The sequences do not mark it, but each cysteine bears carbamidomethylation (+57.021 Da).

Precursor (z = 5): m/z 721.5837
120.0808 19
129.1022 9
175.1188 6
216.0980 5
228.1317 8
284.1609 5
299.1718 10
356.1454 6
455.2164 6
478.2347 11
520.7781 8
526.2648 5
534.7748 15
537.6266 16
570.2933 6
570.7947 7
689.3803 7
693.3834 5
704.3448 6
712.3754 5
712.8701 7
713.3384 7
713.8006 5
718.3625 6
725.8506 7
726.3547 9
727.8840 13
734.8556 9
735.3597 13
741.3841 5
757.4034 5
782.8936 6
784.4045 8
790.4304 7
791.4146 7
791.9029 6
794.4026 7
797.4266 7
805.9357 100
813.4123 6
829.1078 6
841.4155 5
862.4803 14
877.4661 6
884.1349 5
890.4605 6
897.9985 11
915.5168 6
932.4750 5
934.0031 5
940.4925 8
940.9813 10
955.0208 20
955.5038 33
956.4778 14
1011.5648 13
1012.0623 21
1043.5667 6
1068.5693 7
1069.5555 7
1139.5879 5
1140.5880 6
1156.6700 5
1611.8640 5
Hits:
1. TNDRPSIGNLAGANSLLNALPEEVIQQT[-18.0106]FNLRR | 0.25
2. TNDRPSIGNLAGANSLLNALPEE[-18.0106]VIQQTFNLRR | 0.10
The peaks do not settle the modification site.
Peaks accounted for (top candidate):
ion	m/z
immonium F	120.0808
y1	175.1188
b2	216.0980
int NLA	299.1718
int PEE	356.1454
int PEEV	455.2164
b9(2+)	478.2347
b10-NH3(2+)	526.2648
b10(2+)	534.7748
b11(2+)	570.2933
b11(2+) iso1	570.7947
y11(2+)	693.3834
b15-H2O(2+)	725.8506
b15-NH3(2+)	726.3547
b15(2+)	734.8556
b15(2+) iso1	735.3597
b16-NH3(2+)	782.8936
b7	784.4045
b16(2+)	791.4146
y13-H2O(2+)	797.4266
b8	841.4155
b19(2+)	940.4925
y16(2+)	955.5038
y17(2+)	1012.0623
b11	1139.5879
b11 iso1	1140.5880
y13	1611.8640

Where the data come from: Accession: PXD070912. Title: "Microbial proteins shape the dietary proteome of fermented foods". The sample: material: tempeh; extract: SDS lysate, S-Trap tryptic peptides. Protease for the digest: trypsin. Fragmentation was carried out by HCD, with Orbitrap Exploris 480 as the instrument.